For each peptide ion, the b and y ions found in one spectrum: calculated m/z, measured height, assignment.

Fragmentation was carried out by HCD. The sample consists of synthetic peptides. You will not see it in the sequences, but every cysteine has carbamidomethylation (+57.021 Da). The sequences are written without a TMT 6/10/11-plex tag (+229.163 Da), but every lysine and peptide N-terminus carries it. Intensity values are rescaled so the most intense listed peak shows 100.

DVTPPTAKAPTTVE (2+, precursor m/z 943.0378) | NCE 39
1340.762; 5 = y11+ | 1243.710; 2 = y10+ | 1045.609; 1 = y8+ | 974.572; 2 = y7+ | 911.504; 2 = b7+ | 840.466; 2 = b6+ | 819.977; 1 = b12++ | 769.453; 2 = b11++ |
670.885; 4 = y11++ | 670.403; 8 = b9++ | 642.366; 2 = b4+ | 634.884; 13 = b8++ | 545.313; 36 = b3+ | 444.266; 45 = b2+ | 345.197; 100 = b1+ | 247.129; 2 = y2+ |
148.060; 1 = y1+

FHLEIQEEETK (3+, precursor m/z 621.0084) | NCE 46
992.510; 1 = y6+ | 869.508; 3 = b5+ | 864.451; 6 = y5+ | 756.424; 25 = b4+ | 735.409; 8 = y4+ | 627.382; 17 = b3+ | 606.366; 9 = y3+ | 514.298; 100 = b2+ |
477.323; 19 = y2+ | 435.258; 1 = b5++ | 378.716; 21 = b4++ | 377.239; 37 = b1+ | 376.276; 25 = y1+ | 314.194; 11 = b3++ | 257.652; 23 = b2++

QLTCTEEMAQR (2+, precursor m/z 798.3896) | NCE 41
1421.660; 7 = b10+ | 1238.550; 17 = y10+ | 1222.565; 7 = b8+ | 1125.466; 15 = y9+ | 1091.524; 31 = b7+ | 1024.419; 6 = y8+ | 962.481; 24 = b6+ | 864.388; 7 = y7+ |
833.439; 13 = b5+ | 763.340; 11 = y6+ | 732.391; 13 = b4+ | 634.298; 17 = y5+ | 572.361; 23 = b3+ | 505.255; 30 = y4+ | 471.313; 26 = b2+ | 374.215; 6 = y3+ |
358.229; 69 = b1+ | 303.178; 9 = y2+ | 175.119; 100 = y1+

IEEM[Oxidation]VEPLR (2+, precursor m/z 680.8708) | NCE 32
1186.623; 8 = b8+ | 1073.539; 2 = b7+ | 1018.487; 11 = y8+ | 976.486; 38 = b6+ | 889.445; 6 = y7+ | 847.443; 11 = b5+ | 760.402; 6 = y6+ | 748.375; 17 = b4+ |
613.367; 11 = y5+ | 601.339; 31 = b3+ | 514.298; 6 = y4+ | 472.297; 21 = b2+ | 385.256; 100 = y3+ | 343.254; 30 = b1+ | 288.203; 9 = y2+ | 175.119; 62 = y1+

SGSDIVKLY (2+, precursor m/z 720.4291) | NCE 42
1123.656; 3 = y8+ | 1066.635; 1 = y7+ | 979.603; 1 = y6+ | 864.576; 8 = y5+ | 788.435; 25 = b6+ | 751.492; 10 = y4+ | 689.367; 35 = b5+ | 652.423; 17 = y3+ |
629.892; 3 = b8++ | 576.283; 100 = b4+ | 573.350; 21 = b7++ | 461.256; 5 = b3+ | 374.224; 4 = b2+ | 317.202; 7 = b1+

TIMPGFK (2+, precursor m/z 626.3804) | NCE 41
921.543; 5 = y6+ | 876.485; 3 = b6+ | 808.459; 22 = y5+ | 729.417; 4 = b5+ | 677.418; 100 = y4+ | 672.395; 1 = b4+ | 580.366; 14 = y3+ | 575.342; 37 = b3+ |
523.344; 9 = y2+ | 444.302; 62 = b2+ | 376.276; 25 = y1+ | 339.213; 2 = y4++ | 331.218; 66 = b1+

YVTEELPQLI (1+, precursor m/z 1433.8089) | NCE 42
964.519; 2 = b6+ | 851.435; 30 = b5+ | 722.392; 59 = b4+ | 593.350; 40 = b3+ | 492.302; 51 = b2+ | 393.234; 100 = b1+ | 132.102; 2 = y1+

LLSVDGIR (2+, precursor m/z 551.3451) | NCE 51
814.487; 4 = b6+ | 759.436; 3 = y7+ | 757.466; 17 = b5+ | 646.352; 4 = y6+ | 642.439; 5 = b4+ | 559.320; 1 = y5+ | 543.370; 44 = b3+ | 460.251; 3 = y4+ |
456.338; 35 = b2+ | 345.224; 99 = y3+ | 343.254; 58 = b1+ | 288.203; 5 = y2+ | 175.119; 100 = y1+

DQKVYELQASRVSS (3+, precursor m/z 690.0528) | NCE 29
1238.638; 6 = y11+ | 1139.569; 18 = y10+ | 976.506; 15 = y9+ | 862.481; 38 = y13++ | 847.463; 35 = y8+ | 810.953; 6 = b10++ | 798.451; 9 = y12++ | 767.438; 19 = b9++ |
734.379; 20 = y7+ | 731.919; 46 = b8++ | 667.890; 47 = b7++ | 611.348; 100 = b6++ | 606.321; 18 = y6+ | 546.826; 42 = b5++ | 535.283; 8 = y5+ | 473.256; 8 = b2+ |
465.295; 44 = b4++ | 415.760; 24 = b3++ | 345.197; 49 = b1+ | 193.082; 13 = y2+

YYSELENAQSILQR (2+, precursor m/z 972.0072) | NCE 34
1768.896; 2 = b13+ | 1640.837; 2 = b12+ | 1550.781; 14 = y13+ | 1527.753; 2 = b11+ | 1414.669; 6 = b10+ | 1387.718; 19 = y12+ | 1327.637; 6 = b9+ | 1300.686; 8 = y11+ |
1199.578; 13 = b8+ | 1171.643; 18 = y10+ | 1128.541; 13 = b7+ | 1058.559; 17 = y9+ | 1014.498; 27 = b6+ | 929.516; 29 = y8+ | 885.456; 27 = b5+ | 815.473; 12 = y7+ |
772.371; 47 = b4+ | 643.329; 21 = b3+ | 616.378; 15 = y5+ | 556.297; 42 = b2+ | 529.346; 7 = y4+ | 416.262; 17 = y3+ | 393.234; 100 = b1+ | 303.178; 14 = y2+ |
175.119; 58 = y1+